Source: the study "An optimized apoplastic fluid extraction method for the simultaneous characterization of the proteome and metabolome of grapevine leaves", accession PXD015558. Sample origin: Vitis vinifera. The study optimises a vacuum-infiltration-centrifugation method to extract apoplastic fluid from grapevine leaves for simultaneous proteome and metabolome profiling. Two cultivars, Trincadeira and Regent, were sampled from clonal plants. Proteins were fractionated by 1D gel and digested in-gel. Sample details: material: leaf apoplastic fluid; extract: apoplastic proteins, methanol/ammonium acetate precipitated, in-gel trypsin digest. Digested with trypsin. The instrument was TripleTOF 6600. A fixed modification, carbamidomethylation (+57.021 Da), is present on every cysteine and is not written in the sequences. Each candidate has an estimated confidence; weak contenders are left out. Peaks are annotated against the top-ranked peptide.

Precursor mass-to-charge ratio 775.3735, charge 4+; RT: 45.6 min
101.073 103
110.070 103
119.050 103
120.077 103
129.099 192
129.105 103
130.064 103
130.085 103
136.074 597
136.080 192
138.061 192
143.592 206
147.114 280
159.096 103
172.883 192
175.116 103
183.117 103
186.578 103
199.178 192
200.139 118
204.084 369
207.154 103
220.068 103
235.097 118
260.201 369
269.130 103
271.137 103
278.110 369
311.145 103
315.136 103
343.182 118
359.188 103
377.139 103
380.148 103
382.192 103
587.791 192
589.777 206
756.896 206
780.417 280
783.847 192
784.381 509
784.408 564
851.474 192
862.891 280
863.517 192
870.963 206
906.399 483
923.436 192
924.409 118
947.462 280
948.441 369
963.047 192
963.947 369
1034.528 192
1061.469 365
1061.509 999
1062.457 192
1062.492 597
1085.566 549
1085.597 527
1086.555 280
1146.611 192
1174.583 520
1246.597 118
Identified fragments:
  147.114 y1
  260.201 y2
  780.417 y8
  851.474 y9
  1085.566 y11
  783.847 y15++
  862.891 y17++
  906.399 y18++
  784.408 b7
  947.462 b8
  1061.509 b9
  1174.583 b10
  587.791 b10++
  129.105 y1-H2O
  130.085 y1-NH3
  382.192 y8-NH3++
  278.110 b5-NH3++
  271.137 int GAAA
  359.188 int ISGT
  110.070 imm(H)
  136.074 imm(Y)
  1086.555 y11 isotope
Suggested sequence: GDNREVLYNIISGTSM(+15.99)SCPHASGAAAYIK, probability 90%
PTMs: oxidation on M16 | Elemental formula: C131H208N38O45S2 | Theoretical neutral mass: 3097.4597 Da | Intensity explained: 46% | Neutral mass: 3097.465 Da | Order not shown by the fragments: G1-L7, G13-T14, S15-C18, P19-H20, S22-Y27